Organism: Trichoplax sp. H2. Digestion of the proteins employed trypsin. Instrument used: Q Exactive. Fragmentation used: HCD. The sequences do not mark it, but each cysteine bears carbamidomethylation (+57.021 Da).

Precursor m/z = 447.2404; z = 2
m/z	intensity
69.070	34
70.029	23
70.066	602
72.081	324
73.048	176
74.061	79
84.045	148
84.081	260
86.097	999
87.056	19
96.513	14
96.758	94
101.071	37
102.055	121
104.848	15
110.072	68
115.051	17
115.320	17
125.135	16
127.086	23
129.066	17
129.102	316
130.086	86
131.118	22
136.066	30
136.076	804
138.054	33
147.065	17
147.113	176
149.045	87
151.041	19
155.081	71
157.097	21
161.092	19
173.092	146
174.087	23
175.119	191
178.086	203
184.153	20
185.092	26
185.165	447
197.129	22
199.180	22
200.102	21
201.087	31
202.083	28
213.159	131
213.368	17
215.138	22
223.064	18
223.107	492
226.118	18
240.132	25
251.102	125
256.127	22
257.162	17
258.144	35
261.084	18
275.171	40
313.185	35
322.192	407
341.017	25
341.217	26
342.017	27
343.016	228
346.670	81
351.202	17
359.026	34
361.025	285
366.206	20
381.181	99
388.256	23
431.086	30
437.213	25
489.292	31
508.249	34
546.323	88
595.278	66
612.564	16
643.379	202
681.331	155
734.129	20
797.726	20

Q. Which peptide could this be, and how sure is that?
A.
* YSPGTIQK: highly likely

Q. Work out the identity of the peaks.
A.
86.10	immonium L/I
136.08	immonium Y
70.07	immonium P
223.11	a2+
322.19	y6++
129.10	y1-H2O+
84.08	immonium K-NH3
643.38	y6+
147.11	y1+
84.05	immonium Q-NH3
251.10	b2+
546.32	y5+
130.09	y1-NH3+
74.06	immonium T
155.08	internal PG
275.17	y2+
101.07	immonium Q
258.14	y2-NH3+
313.19	y6-H2O++
185.09	internal SP
388.26	y3+
127.09	internal PG-CO
256.13	internal PGT
215.14	internal TI
197.13	internal TI-H2O
157.10	internal SP-CO
257.16	y2-H2O+

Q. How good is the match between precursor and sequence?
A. Computed m/z 447.2400, giving +0.9 ppm error.

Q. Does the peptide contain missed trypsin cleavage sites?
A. No site was missed.